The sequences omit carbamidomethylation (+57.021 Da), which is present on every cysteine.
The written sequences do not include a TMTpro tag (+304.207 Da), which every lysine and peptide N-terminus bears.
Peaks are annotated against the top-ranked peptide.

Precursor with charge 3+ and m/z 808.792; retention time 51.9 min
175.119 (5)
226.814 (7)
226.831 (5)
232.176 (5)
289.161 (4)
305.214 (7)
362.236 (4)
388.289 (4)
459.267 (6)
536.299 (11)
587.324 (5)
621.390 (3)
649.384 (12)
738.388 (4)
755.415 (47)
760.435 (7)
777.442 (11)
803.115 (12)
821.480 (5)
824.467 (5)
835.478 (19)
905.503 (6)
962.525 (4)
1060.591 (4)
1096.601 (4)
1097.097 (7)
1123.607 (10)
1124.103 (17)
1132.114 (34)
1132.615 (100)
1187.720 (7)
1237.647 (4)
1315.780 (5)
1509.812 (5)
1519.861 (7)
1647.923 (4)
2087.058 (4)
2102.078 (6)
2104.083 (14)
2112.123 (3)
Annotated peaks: 175.119 -> y1, 289.161 -> y2, 459.267 -> y4, 587.324 -> y5, 755.415 -> y7, 1187.720 -> y8, 1315.780 -> y9, 1519.861 -> y11, 760.435 -> y11^2+, 1647.923 -> y12, 824.467 -> y12^2+, 362.236 -> b1, 536.299 -> b3, 649.384 -> b4, 777.442 -> b5, 905.503 -> b6, 962.525 -> b7, 1237.647 -> b9, 835.478 -> b10^2+, 738.388 -> y7-NH3, 621.390 -> a4, 803.115 -> p-NH3^3+, 305.214 -> tag ion
Putative peptide: GSSLQQGFQKPAQAVNR
Probability: 99%
Chemical formula: C93[13C]14H176N28[15N]4O31
Intensity explained: 46%
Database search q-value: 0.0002
Observed mass: 2423.354 Da
Residues whose order the peaks leave open: P11-A12, A14-V15

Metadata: The digestion used trypsin. The experiment used Orbitrap Fusion Lumos as its mass spectrometer.